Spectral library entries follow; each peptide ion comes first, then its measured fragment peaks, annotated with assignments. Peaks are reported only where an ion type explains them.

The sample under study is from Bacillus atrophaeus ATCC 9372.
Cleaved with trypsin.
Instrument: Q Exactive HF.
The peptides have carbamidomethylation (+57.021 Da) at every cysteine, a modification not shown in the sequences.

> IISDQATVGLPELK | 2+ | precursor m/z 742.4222
(199.180,100) <a2>
(486.291,94) <y4>
(1257.663,57) <y12>
(656.396,43) <y6>
(227.175,41) <b2>
(856.511,31) <y8>
(927.551,27) <y9>
(260.197,15) <y2>
(331.123,11) <int. SDQ>
(340.187,10) <int. LPE>
(402.161,10) <int. SDQA>
(1170.632,10) <y11>
(599.374,8) <y5>
(1055.604,8) <y10>
(227.103,8) <int. PE>
(1038.586,7) <y10-NH3>
(129.102,7) <y1-H2O>
(147.112,7) <y1>
(444.207,6) <int. ISDQ>
(201.123,6) <int. IS>
(314.207,6) <b3>
(1240.633,5) <y12-NH3>
(203.066,5) <int. SD>
(244.092,5) <int. DQ>
(130.086,5) <y1-NH3>
(1239.651,5) <y12-H2O>
(885.458,4) <b9>
(429.230,3) <b4>
(468.280,3) <y4-H2O>
Confidence: near certain

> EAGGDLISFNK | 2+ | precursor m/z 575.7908
(495.255,100) <y4>
(412.146,93) <b5-H2O>
(608.339,48) <y5>
(173.092,48) <a2>
(230.077,46) <int. GGD>
(261.155,44) <y2>
(183.076,39) <b2-H2O>
(86.097,31) <immonium L/I>
(950.491,29) <y9>
(721.422,25) <y6>
(129.102,25) <y1-H2O>
(408.224,22) <y3>
(525.229,16) <b6-H2O>
(297.119,14) <b4-H2O>
(244.129,14) <y2-NH3>
(147.112,14) <y1>
(201.087,12) <b2>
(343.160,11) <int. GGDL>
(836.453,11) <y7>
(240.098,10) <b3-H2O>
(120.081,9) <immonium F>
(130.086,8) <y1-NH3>
(102.055,8) <a1>
(84.081,8) <immonium K-NH3>
(207.112,8) <int. SF-CO>
(893.471,7) <y8>
(84.045,7) <immonium E-H2O>
(87.056,6) <immonium N>
(235.108,6) <int. SF>
(201.123,6) <int. IS>
(199.180,5) <int. LI-CO>
(478.231,5) <y4-NH3>
(229.118,5) <int. DL>
(1021.532,4) <y10>
(301.112,4) <int. AGGD>
(227.175,4) <int. LI>
(243.145,4) <y2-H2O>
(286.138,3) <int. GDL>
(115.050,3) <int. GG>
(349.147,3) <int. SFN>
(262.118,3) <int. FN>
(590.334,3) <y5-H2O>
(591.316,3) <y5-NH3>
Confidence: near certain

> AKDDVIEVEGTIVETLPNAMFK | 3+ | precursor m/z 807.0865
(707.352,100) <y6>
(1050.525,35) <y9>
(921.484,30) <y8>
(1149.589,29) <y10>
(1139.555,23) <b11-H2O>
(1157.565,21) <b11>
(820.433,16) <y7>
(870.459,14) <b8>
(283.139,14) <int. PNA>
(1270.646,11) <b12>
(642.346,11) <b6>
(771.383,10) <b7>
(1252.645,10) <b12-H2O>
(229.117,9) <int. EV>
(1032.516,9) <y9-H2O>
(529.261,8) <b5>
(201.123,8) <int. EV-CO>
(414.179,8) <int. PNAM>
(999.502,8) <b9>
(561.246,8) <int. PNAMF>
(294.181,8) <y2>
(425.222,7) <y3>
(212.101,6) <int. PN>
(496.256,5) <y4>
(312.155,5) <int. VET-H2O>
(187.144,5) <int. TI-CO>
(1056.513,5) <b10>
(215.139,4) <int. TI>
(243.133,4) <int. IE>
(610.304,4) <y5>
(570.281,4) <b11-H2O^2>
(354.180,4) <y6^2>
(1131.579,4) <y10-H2O>
(401.202,3) <int. EGTI>
(430.193,3) <b4>
(200.138,3) <b2>
(1028.526,3) <a10>
(330.165,3) <int. VET>
Confidence: near certain

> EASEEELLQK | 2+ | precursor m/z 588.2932
(759.424,100) <y6>
(129.102,100) <y1-H2O>
(147.112,86) <y1>
(173.092,80) <a2>
(84.081,69) <immonium K-NH3>
(975.494,55) <y8>
(630.381,55) <y5>
(388.255,52) <y3>
(183.077,50) <b2-H2O>
(258.144,48) <y2-NH3>
(102.055,48) <a1>
(217.082,45) <int. SE>
(201.087,44) <b2>
(275.171,41) <y2>
(130.086,41) <y1-NH3>
(86.097,40) <immonium L/I>
(501.336,39) <y4>
(199.071,35) <int. SE-H2O>
(888.466,34) <y7>
(84.045,30) <immonium E-H2O>
(259.091,28) <int. EE>
(270.107,27) <b3-H2O>
(257.160,27) <y2-H2O>
(101.071,21) <immonium Q>
(189.086,21) <int. SE-CO>
(346.123,19) <int. SEE>
(328.113,18) <int. SEE-H2O>
(870.455,18) <y7-H2O>
(741.414,17) <y6-H2O>
(242.150,17) <int. LQ>
(241.081,17) <int. EE-H2O>
(399.150,16) <b4-H2O>
(612.375,14) <y5-H2O>
(657.233,14) <b6-H2O>
(528.190,14) <b5-H2O>
(372.178,13) <int. EEL>
(243.133,12) <int. EL>
(475.164,12) <int. SEEE>
(388.134,11) <int. EEE>
(742.400,10) <y6-NH3>
(479.743,10) <y8-NH3^2>
(370.123,9) <int. EEE-H2O>
Confidence: near certain